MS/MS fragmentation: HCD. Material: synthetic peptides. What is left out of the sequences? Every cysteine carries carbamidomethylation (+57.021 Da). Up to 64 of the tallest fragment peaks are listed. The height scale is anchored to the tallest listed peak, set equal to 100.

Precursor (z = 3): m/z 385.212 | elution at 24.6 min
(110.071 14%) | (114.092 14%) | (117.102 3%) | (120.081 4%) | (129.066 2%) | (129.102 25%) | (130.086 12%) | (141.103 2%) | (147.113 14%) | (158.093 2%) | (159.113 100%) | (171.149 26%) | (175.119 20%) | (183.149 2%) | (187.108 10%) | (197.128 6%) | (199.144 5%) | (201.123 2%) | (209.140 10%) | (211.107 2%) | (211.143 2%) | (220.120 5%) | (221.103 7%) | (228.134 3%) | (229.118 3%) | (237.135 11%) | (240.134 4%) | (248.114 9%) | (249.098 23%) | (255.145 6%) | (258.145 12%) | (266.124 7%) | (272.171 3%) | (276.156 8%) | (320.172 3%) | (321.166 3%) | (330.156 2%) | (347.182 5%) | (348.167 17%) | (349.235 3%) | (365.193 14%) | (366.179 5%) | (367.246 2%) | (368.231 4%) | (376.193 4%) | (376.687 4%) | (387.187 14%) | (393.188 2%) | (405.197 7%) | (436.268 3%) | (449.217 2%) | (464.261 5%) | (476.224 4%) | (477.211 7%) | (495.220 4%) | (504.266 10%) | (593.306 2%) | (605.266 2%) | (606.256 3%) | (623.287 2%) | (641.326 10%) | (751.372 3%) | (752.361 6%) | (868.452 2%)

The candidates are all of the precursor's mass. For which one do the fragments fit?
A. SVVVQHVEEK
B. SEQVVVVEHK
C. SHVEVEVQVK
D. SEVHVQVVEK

SVVVQHVEEK, labeled A. How many b and y ions does each candidate match? 8 for A, 2 for B, 2 for C and 3 for D.

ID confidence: firm
Fragment assignments:
- 147.113: y1
- 276.156: y2
- 405.197: y3
- 504.266: y4
- 641.326: y5
- 321.166: y5^2
- 868.452: y7
- 187.108: b2
- 129.102: y1-H2O
- 130.086: y1-NH3
- 258.145: y2-H2O
- 387.187: y3-H2O
- 751.372: y6-H2O
- 752.361: y6-NH3
- 376.193: y6-H2O^2
- 376.687: y6-NH3^2
- 159.113: a2
- 171.149: internal VV-CO
- 199.144: internal VV
- 201.123: internal VE-CO
- 209.140: internal HV-CO
- 211.107: internal VE-H2O
- 228.134: internal VQ
- 229.118: internal VE
- 237.135: internal HV
- 266.124: internal QH
- 348.167: internal HVE-H2O
- 365.193: internal VQH
- 366.179: internal HVE
- 464.261: internal VVQH
- 495.220: internal HVEE
- 110.071: imm H